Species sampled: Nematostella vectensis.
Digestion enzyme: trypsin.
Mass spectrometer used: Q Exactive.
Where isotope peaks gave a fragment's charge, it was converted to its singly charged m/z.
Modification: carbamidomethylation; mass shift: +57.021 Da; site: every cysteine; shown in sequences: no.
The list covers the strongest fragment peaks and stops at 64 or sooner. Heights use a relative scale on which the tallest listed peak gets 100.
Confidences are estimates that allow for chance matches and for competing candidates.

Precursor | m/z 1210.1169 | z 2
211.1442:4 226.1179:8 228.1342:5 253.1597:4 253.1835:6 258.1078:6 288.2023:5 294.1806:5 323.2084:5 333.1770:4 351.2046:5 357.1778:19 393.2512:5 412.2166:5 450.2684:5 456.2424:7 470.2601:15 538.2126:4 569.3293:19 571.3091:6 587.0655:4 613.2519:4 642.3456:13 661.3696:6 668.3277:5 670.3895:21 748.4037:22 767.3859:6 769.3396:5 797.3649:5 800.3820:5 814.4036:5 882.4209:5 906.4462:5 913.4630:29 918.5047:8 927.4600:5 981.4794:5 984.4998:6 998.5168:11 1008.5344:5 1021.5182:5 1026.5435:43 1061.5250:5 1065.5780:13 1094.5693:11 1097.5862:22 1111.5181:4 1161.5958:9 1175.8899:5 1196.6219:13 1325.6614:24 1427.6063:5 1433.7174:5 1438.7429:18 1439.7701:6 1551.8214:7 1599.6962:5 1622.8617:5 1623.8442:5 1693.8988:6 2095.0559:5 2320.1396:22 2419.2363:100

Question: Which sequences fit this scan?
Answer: VPQSGPCAALLEMFGISAGCIIK, almost certain

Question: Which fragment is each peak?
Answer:
b4	412.2166
y6	661.3696
y7	748.4037
b8	797.3649
y9	918.5047
y17²⁺	927.4600
b10	981.4794
y10	1065.5780
b11	1094.5693
y11	1196.6219
y12	1325.6614
y13	1438.7429
y14	1551.8214
y15	1622.8617
y16	1693.8988
y20	2095.0559
y22	2320.1396

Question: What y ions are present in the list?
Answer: y6, y7, y9, y10, y11, y12, y13, y14, y15, y16, y17, y20 and y22.

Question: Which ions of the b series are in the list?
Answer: b4, b8, b10 and b11.

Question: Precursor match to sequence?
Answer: Theoretical m/z = 1210.1127, thus error = +3.4 ppm.